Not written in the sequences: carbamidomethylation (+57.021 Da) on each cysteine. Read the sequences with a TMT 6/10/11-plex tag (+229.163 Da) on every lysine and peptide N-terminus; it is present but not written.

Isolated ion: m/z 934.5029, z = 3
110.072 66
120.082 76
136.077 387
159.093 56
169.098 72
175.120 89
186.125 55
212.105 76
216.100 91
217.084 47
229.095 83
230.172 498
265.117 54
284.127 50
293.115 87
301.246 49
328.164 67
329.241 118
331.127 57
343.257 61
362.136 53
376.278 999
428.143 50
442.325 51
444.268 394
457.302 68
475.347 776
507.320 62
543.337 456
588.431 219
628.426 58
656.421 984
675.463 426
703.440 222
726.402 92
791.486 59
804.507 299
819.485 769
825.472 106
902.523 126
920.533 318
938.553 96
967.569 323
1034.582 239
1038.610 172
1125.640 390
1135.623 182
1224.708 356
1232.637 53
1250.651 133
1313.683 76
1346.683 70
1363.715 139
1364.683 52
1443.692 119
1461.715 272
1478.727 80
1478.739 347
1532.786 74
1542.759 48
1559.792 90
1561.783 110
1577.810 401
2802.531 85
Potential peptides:
1) VDVIYTNTDNNVVSAYESLVK [very strong, 99%]
Error: -1.1 ppm; Matched intensity: 81%; Bond coverage: 20 of 20; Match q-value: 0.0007; Protein match: ABC transporter substrate-binding protein (H16_A1399, Q0KBT6); Protein positions: 216-236; Taxon: Cupriavidus necator
Labelled peaks:
mz,ion
376.278,y1
475.347,y2
588.431,y3
675.463,y4
804.507,y5
967.569,y6
1038.610,y7
1125.640,y8
1224.708,y9
329.241,b1
444.268,b2
543.337,b3
656.421,b4
819.485,b5
920.533,b6
1034.582,b7
1135.623,b8
1250.651,b9
1364.683,b10
1478.727,b11
1577.810,b12
902.523,b6-H2O
1232.637,b9-H2O
1346.683,b10-H2O
1461.715,b11-NH3
1559.792,b12-H2O
301.246,a1
628.426,a4
791.486,a5
216.100,internal TN
217.084,internal TD
229.095,internal NN
265.117,internal YT
293.115,internal YE
328.164,internal NNV
331.127,internal NTD
136.077,imm. Y
230.172,cleaved tag

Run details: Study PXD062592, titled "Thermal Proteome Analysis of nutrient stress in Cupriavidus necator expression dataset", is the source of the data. The biological material was derived from Cupriavidus necator H16. Sample conditions: strain: H16; material: cells. The peptides result from digestion with trypsin. Instrument for these spectra: Q Exactive. Peaks come from MaxQuant's processed lists, in which most multiply charged fragments are given as 1+.